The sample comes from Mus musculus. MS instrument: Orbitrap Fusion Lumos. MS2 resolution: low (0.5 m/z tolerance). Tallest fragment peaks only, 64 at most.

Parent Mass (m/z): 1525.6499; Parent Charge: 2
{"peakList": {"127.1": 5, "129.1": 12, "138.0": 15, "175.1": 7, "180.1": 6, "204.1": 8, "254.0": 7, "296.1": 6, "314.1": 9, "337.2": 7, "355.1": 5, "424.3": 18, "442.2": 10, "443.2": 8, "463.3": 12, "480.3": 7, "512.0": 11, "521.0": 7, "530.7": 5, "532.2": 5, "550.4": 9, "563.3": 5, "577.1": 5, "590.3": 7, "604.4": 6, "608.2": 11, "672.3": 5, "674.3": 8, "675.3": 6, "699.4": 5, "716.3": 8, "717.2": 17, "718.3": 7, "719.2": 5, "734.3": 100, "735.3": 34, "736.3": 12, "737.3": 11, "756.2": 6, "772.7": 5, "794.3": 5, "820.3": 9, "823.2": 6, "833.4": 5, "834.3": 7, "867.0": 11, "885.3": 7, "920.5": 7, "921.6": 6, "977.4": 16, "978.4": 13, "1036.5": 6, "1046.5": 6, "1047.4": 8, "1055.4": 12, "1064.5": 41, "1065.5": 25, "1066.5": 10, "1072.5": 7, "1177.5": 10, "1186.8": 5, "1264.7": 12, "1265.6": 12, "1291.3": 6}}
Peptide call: unidentified
Measured neutral mass: 3049.285 Da